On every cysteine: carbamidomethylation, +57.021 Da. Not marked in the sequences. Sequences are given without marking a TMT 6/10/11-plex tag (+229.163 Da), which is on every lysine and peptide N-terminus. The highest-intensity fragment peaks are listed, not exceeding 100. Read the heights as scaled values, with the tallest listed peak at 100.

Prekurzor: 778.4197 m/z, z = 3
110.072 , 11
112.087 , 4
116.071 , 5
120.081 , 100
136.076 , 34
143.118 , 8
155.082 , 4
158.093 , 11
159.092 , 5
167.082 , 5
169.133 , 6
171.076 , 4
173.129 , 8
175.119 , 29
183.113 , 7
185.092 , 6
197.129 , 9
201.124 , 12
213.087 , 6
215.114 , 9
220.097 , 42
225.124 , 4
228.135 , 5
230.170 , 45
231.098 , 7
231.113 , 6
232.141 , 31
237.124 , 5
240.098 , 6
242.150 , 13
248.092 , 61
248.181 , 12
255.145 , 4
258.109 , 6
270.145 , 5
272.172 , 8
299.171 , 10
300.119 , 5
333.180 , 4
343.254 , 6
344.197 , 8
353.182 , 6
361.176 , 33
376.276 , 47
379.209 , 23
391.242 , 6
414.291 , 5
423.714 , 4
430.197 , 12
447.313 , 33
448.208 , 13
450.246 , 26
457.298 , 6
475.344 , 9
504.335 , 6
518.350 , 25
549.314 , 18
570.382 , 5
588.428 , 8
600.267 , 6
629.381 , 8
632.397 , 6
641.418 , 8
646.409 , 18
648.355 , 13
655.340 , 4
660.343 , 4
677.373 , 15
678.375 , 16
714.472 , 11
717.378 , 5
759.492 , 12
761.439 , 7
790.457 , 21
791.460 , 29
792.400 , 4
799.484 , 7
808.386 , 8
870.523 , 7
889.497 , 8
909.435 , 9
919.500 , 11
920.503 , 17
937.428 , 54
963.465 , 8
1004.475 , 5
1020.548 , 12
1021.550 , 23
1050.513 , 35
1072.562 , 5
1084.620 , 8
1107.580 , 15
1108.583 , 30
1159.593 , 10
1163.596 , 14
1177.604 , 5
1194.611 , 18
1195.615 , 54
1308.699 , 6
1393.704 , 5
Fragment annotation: 376.28 is y1, 447.31 is y2, 518.35 is y3, 646.41 is y4, 759.49 is y5, 648.36 is b4, 808.39 is b5, 937.43 is b6, 1050.51 is b7, 1163.60 is b8, 629.38 is y4-17, 1393.70 is b10-18, 909.44 is a6, 120.08 is imm. F, 136.08 is imm. Y, 230.17 is intact tag
Peptide candidates:
1. VGFDCEILFTYLQAAK (90%)
Modified residues: only the fixed ones | Monoisotopic mass: 2332.2543 Da | Backbone bonds with an ion: 10 of 15 | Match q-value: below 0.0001 | Protein's organism: Synechococcus elongatus | Measured neutral mass: 2332.237 Da

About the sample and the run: The sample originates from Synechococcus elongatus PCC 7942 = FACHB-805. Proteolysis: trypsin.